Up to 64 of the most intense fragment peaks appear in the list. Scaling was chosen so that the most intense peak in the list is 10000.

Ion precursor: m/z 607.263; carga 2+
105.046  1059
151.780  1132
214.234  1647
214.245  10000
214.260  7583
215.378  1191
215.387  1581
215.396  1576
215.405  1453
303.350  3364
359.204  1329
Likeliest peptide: SNSGEGGEHPSR
ID confidence: 60%
Neutral mass: 1212.511 Da
Ions assigned:
ion	m/z
y_3	359.204

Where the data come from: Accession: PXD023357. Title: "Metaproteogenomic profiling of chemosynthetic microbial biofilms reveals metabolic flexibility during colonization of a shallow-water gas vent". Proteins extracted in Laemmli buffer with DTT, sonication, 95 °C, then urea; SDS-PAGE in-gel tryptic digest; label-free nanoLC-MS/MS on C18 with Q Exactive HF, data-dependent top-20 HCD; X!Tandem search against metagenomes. Sample conditions: organism: microbial mat metagenome (Epsilon- and Gammaproteobacteria); material: filamentous microbial biofilm; setting: shallow-water marine gas vent, about 3 m depth; extract: total protein, Laemmli buffer and urea, in-gel trypsin digest; method: label-free nanoLC-MS/MS, C18, Q Exactive HF, data-dependent acquisition. Proteins were subjected to digestion with trypsin.